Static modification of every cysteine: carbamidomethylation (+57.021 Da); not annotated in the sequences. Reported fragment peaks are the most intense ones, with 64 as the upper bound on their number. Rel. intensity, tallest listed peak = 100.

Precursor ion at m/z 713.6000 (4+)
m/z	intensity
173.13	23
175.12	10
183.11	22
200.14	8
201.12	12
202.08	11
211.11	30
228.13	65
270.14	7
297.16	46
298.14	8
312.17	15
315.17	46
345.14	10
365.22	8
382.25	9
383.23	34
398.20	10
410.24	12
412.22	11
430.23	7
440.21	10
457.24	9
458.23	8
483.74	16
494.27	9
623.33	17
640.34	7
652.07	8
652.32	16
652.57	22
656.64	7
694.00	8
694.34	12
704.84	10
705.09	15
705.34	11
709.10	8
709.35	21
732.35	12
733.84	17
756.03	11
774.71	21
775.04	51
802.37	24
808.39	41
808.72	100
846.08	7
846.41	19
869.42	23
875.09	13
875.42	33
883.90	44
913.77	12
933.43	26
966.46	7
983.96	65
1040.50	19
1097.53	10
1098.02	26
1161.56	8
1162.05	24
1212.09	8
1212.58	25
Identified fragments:
175.12  y1 +R
623.33  y4 +EYR
312.17  y4^2
966.46  y7 +EVD
483.74  y7^2
733.84  y11^2
802.37  y12^2 +H
883.90  y13^2 +Y
933.43  y14^2 +V
983.96  y15^2 +T
1040.50  y16^2 +I
694.00  y16^3
1098.02  y17^2 +N(deam)
732.35  y17^3
756.03  y18^3 +A
1162.05  y19^2 +G
775.04  y19^3
1212.58  y20^2 +T
808.72  y20^3
846.41  y21^3 +L
875.42  y22^3 +S
228.13  b2 +IN
315.17  b3 +S
705.34  b19^3
211.11  b2-17
297.16  b3-18
298.14  b3-17
410.24  b4-18
640.34  b7-17
200.14  a2
709.10  p-18^4
709.35  p-17^4
173.13  internal SL-28
183.11  internal SL-18
201.12  internal SL
202.08  internal NS
345.14  internal TGAN(deam)
694.34  y16^3 isotope
Peptide: INSLTGAN(deam)ITVYHTFHDEVDEYRR (0.80); or INSLTGANITVYHTFHDEVDEYRR at M+1 (0.20)
Measured neutral mass: 2850.371 Da

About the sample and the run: The biological source of the sample is Homo sapiens. Proteolysis was carried out with trypsin. Fragmentation technique: HCD.